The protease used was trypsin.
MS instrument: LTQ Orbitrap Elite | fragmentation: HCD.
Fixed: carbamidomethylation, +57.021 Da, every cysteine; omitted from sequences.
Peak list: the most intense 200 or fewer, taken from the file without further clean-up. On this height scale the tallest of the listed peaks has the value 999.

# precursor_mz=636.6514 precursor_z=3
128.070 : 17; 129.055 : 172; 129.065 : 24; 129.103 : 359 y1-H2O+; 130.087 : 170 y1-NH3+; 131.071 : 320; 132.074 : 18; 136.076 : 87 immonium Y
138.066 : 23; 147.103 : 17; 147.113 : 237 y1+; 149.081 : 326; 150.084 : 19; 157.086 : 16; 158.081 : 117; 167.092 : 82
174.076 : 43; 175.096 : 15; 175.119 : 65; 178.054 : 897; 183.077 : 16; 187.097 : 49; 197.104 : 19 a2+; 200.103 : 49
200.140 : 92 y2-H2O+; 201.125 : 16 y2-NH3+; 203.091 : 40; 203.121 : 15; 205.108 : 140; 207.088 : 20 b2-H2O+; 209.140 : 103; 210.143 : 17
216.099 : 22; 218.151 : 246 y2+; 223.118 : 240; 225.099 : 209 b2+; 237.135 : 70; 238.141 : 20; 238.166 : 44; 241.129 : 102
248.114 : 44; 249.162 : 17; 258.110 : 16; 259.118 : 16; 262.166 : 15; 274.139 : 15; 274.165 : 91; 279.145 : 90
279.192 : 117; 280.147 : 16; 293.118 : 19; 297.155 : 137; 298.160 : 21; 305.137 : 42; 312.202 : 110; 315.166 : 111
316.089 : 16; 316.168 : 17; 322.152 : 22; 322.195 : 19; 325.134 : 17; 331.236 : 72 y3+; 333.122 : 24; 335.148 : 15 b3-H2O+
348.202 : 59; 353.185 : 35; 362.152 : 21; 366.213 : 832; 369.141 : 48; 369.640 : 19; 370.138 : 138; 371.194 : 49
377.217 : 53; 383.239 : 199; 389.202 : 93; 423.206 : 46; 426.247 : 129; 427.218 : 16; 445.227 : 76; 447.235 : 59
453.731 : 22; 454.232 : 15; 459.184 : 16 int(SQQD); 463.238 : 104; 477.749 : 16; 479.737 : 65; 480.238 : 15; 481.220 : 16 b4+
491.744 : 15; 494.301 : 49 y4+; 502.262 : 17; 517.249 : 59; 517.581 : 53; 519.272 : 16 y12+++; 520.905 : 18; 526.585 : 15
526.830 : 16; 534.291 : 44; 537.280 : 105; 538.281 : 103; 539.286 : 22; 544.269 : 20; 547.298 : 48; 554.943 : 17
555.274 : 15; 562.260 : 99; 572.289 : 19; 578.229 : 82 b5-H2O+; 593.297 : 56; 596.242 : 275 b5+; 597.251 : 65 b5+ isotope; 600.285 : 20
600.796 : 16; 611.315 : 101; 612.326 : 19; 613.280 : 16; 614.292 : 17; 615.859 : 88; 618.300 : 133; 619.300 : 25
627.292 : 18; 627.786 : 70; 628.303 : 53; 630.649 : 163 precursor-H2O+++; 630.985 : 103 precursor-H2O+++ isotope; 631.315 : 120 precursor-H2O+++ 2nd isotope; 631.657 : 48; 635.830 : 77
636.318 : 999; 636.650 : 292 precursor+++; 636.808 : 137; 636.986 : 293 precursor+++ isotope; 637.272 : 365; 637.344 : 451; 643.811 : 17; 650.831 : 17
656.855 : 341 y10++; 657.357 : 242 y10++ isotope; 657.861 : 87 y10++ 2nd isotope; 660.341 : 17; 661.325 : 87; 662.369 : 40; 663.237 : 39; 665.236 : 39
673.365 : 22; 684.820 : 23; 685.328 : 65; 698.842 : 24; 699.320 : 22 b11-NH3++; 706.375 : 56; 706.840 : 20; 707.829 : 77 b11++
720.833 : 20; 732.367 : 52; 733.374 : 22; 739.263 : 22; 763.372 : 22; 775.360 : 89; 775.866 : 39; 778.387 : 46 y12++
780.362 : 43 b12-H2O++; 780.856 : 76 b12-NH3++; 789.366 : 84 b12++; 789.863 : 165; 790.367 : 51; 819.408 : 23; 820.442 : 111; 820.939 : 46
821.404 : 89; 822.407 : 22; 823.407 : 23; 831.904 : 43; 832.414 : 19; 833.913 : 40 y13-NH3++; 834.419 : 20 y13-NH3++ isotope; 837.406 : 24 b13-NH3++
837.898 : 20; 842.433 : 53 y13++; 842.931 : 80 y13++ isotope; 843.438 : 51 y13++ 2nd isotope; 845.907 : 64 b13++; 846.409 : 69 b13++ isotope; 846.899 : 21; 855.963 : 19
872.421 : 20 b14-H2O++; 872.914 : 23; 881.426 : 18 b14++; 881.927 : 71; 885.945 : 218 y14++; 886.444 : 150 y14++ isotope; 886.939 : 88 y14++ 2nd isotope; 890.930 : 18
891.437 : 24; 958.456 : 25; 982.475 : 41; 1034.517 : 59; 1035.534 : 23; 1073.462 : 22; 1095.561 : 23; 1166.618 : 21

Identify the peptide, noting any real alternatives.
  HSQQDYRKNQEYIAK (almost certain, 99%)